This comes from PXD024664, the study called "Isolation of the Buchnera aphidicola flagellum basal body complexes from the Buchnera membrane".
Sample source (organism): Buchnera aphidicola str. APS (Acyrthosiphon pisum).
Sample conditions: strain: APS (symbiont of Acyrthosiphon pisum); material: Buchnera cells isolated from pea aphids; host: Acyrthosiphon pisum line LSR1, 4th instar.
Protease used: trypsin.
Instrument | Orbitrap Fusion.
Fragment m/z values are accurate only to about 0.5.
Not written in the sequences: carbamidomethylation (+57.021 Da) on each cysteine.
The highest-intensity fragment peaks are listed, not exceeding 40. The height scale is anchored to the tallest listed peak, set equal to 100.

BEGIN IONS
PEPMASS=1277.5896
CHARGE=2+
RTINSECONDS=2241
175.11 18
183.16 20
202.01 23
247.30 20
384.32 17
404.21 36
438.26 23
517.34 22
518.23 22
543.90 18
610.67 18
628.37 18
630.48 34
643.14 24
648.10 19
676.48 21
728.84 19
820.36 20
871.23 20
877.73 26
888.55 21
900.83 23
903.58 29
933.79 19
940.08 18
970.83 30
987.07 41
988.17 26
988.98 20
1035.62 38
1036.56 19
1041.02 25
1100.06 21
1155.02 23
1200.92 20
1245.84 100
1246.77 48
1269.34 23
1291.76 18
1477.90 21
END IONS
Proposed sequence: M(ox)VNDAEANSEADQKFEELIQTR - 0.90
Calculated mass: 2553.1653 Da; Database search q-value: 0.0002; Protein: Chaperone protein DnaK (dnaK, O32464); Protein positions: 515-536; Measured neutral mass: 2553.165 Da; Order taken from the database: M1-V2, N3-E6, A7-E10, A11-D12, Q13-K14, Q20-T21
Explained peaks: 175.11 y1; 247.30 b2; 404.21 y3; 517.34 y4; 630.48 y5; 676.48 b6; 888.55 y7; 940.08 y16^2+; 1035.62 y8; 1036.56 y8 13C; 1155.02 y20^2+; 1291.76 y10; 1477.90 y12